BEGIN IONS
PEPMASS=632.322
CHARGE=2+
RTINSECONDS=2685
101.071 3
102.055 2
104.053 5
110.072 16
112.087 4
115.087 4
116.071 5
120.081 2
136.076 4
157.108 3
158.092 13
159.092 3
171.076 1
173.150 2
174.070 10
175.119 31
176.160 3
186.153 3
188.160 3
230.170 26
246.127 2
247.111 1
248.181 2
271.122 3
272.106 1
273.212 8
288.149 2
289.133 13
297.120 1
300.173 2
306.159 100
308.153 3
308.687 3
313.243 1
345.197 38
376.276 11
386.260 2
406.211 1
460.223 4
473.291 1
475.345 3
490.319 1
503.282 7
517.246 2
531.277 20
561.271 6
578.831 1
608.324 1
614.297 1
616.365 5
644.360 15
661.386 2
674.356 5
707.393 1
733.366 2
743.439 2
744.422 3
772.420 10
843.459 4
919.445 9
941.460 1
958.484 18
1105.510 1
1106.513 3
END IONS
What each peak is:
175.119  y1 +R
306.159  y2 +M
733.366  y6
919.445  y7 +W
460.223  y7^2+
345.197  b1 +[+229.1629]-D
531.277  b2 +W
644.360  b3 +L
772.420  b4 +Q
843.459  b5 +A
958.484  b6 +D
157.108  y1-H2O
158.092  y1-NH3
288.149  y2-H2O
289.133  y2-NH3
941.460  b6-NH3
503.282  a2
616.365  a3
744.422  a4
300.173  int. WL
101.071  immonium Q
104.053  immonium M
112.087  immonium R-NH3
159.092  immonium W
230.170  tag ion
Possible sequences:
1. [+229.1629]-DWLQADMR [0.99]
Chemical formula: C52[13C]4H87N14[15N]O16S
Calculated monoisotopic mass: 1262.6280 Da
Matched intensity: 73%
Bonds covered: 7 of 7
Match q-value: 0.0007
Organism: Mus musculus
Observed mass: 1262.629 Da
Stretches of unproven order: none

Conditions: The sample was sourced from Mus musculus. Conditions of this sample: strain: C57BL/6 background; material: tibialis anterior muscle; health: mixed: healthy and Duchenne muscular dystrophy models; time: 80 weeks of age; multiplexed genotypes: wild type, mdx, mdx52 (3 mice each); fraction: IEF fraction 20. For digestion, trypsin was used. Mass spectrometer: Q Exactive. Fragmentation method: HCD.